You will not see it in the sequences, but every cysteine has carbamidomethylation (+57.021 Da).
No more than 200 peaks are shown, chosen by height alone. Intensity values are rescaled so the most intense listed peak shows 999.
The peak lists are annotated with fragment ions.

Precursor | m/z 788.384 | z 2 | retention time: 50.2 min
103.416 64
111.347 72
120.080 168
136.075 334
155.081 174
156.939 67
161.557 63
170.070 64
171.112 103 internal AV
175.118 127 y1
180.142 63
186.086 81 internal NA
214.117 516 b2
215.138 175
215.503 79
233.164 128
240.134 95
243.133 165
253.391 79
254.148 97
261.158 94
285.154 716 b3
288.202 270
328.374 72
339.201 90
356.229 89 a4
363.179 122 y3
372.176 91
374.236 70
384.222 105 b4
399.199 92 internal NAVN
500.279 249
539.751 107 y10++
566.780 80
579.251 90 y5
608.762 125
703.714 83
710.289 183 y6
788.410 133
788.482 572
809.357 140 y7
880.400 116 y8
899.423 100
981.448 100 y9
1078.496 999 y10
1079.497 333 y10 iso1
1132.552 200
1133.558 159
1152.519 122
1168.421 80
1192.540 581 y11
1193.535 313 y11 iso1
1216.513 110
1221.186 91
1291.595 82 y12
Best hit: VNAVNPTAVMTDMGR (0.99)
Modifications: none | Cleavages seen: 11 of 14 | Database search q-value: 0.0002 | Protein match: D-erythrulose reductase-like (LOC116308642, A0A6P8J5K9) | Neutral mass: 1574.753 Da

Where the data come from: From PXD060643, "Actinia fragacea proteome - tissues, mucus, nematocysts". The sample derives from Actinia fragacea. For digestion, trypsin was used. The mass spectrometer was Q Exactive HF.